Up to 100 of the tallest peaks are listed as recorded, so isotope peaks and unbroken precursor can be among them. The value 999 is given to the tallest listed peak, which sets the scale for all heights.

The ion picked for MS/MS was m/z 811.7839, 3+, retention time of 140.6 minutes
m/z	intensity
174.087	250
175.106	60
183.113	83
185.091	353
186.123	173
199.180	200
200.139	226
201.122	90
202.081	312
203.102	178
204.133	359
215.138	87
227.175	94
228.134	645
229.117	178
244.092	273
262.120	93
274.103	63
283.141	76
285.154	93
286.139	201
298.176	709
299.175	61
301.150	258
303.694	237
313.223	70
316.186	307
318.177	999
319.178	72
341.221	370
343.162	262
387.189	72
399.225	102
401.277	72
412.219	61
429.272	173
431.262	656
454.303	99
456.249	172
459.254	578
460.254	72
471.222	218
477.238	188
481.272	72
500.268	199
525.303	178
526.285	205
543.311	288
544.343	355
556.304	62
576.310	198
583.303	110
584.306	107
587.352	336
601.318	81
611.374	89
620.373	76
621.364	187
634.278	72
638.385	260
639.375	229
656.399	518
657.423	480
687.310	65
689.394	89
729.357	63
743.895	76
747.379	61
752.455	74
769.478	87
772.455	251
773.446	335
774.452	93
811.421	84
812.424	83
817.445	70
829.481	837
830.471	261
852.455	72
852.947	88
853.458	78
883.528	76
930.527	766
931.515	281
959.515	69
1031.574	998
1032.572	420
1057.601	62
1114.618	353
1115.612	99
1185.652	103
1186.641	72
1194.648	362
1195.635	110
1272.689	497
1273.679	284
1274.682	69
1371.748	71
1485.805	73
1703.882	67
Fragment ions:
y2	204.13
y3	318.18
y4	431.26
y5	544.34
y6	657.42
y7	772.46
y8	829.48
y9	930.53
y10	1031.57
y11	1194.65
b2	203.10
b3	316.19
b4	429.27
b5	543.31
b6	656.40
b7	769.48
b9	883.53
y2-H2O	186.12
y3-NH3	301.15
b2-H2O	185.09
b3-H2O	298.18
b5-H2O	525.30
b5-NH3	526.29
b6-H2O	638.39
b6-NH3	639.38
b7-NH3	752.46
b14-H2O	1485.81
a2	175.11
a4	401.28
int LL-CO	199.18
int LN-CO	200.14
int LD-CO	201.12
int TL	215.14
int LL	227.18
int LN	228.13
int LD	229.12
int DQ	244.09
int TGD	274.10
int ING	285.15
int GLD	286.14
int LLN	341.22
int GGLD	343.16
int TGDL	387.19
int GDLL	399.23
int LLNI	454.30
y3+i	319.18
y10+i	1032.57
Best candidate: TTLLNIIGGLDQYTTGDLLINGK
Match confidence: highly likely, 90%
Matched intensity: 64% | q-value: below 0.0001 | Order taken from the database: L10-Q12, G22-K23

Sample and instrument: The material is from Streptococcus mutans serotype C. Sample conditions: material: cytoplasmic membrane; medium: Terleckyj defined medium; genotype: sfp deletion. enzyme=trypsin. For these measurements the instrument was Q Exactive HF.